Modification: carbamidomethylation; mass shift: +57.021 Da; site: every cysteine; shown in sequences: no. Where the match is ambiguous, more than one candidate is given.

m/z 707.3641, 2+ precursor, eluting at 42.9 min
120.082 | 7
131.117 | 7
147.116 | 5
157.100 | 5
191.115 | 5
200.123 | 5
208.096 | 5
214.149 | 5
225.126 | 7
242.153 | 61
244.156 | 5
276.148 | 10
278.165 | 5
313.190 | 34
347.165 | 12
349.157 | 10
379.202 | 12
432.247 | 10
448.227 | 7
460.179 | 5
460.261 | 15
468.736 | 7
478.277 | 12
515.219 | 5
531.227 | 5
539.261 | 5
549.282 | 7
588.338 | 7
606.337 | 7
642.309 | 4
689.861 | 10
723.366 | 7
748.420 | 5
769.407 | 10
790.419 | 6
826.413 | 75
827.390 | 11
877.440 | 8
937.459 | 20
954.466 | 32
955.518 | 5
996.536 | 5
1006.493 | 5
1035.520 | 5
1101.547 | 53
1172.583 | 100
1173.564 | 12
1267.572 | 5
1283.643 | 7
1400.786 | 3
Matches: {"LQAFQGYQVTMK": "99%"}
Modifications: none; Formula: C64H100N16O18S; Calculated mass: 1412.7122 Da; Cleavages seen: 10 of 11; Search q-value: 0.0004; Measured neutral mass: 1412.714 Da; Residues the ladder does not order: L1-Q2
Peak annotations: 120.082: immonium F, 147.116: y1+, 214.149: a2+, 225.126: b2-NH3+, 242.153: b2+, 278.165: y2+, 313.190: b3+, 349.157: QGY internal, 379.202: y3+, 448.227: GYQV internal, 460.261: b4+, 468.736: y8-H2O++, 478.277: y4+, 588.338: y5-H2O+, 606.337: y5+, 642.309: y11-NH3++, 769.407: y6+, 790.419: b7-H2O+, 826.413: y7+, 937.459: y8-NH3+, 954.466: y8+, 1035.520: b9+, 1101.547: y9+, 1172.583: y10+, 1267.572: b11+, 1283.643: y11-NH3+

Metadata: Digestion was done with trypsin.